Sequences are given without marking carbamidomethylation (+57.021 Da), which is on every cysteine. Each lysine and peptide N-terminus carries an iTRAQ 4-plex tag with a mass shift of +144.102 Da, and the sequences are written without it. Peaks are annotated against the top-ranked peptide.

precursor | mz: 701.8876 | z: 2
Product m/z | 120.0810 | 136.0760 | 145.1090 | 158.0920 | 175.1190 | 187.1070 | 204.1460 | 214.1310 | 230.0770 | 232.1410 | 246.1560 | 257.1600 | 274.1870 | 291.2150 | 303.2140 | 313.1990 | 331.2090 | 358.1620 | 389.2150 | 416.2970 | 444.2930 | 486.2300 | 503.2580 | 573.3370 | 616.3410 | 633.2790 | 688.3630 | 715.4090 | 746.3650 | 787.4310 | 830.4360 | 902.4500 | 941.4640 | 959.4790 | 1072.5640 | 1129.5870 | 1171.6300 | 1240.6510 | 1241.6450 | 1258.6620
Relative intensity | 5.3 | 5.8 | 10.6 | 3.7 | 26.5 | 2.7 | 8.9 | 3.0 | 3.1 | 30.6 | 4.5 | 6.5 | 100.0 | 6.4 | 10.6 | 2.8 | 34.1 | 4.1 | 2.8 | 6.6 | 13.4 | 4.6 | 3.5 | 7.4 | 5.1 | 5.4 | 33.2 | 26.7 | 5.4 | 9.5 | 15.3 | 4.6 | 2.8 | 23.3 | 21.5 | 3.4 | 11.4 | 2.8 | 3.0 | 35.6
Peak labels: y1 at 175.1190, y2 at 274.1870, y3 at 389.2150, y4 at 503.2580, y5 at 616.3410, y6 at 715.4090, y7 at 830.4360, y8 at 959.4790, y9 at 1072.5640, y10 at 1171.6300, b1 at 232.1410, b2 at 331.2090, b3 at 444.2930, b4 at 573.3370, b5 at 688.3630, b6 at 787.4310, b9 at 1129.5870, y1-NH3 at 158.0920, y2-NH3 at 257.1600, y4-NH3 at 486.2300, y8-H2O at 941.4640, b2-H2O at 313.1990, a1 at 204.1460, a2 at 303.2140, a3 at 416.2970, internal ND at 230.0770, internal IED at 358.1620, intact tag at 145.1090
Peptide: SVIEDVINDVR
Certainty: 99%
Alternative assignments: -
Monoisotopic mass: 1401.7585 Da; Precursor mass error: +1.5 ppm; Cleavages seen: 10 of 10; Source protein: Transcription initiation factor IIA subunit 1 (Gtf2a1, Q99PM3); Location: 16-26; Measured neutral mass: 1401.761 Da; Order not fixed by the main ion series: none

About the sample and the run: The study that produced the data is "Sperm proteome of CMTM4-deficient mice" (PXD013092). Taxonomy: Mus musculus. Conditions of this sample: material: sperm; itraq mix: Cmtm4 knockout and wild type. The enzyme used for digestion was trypsin. Measurements were performed with Q Exactive as the instrument.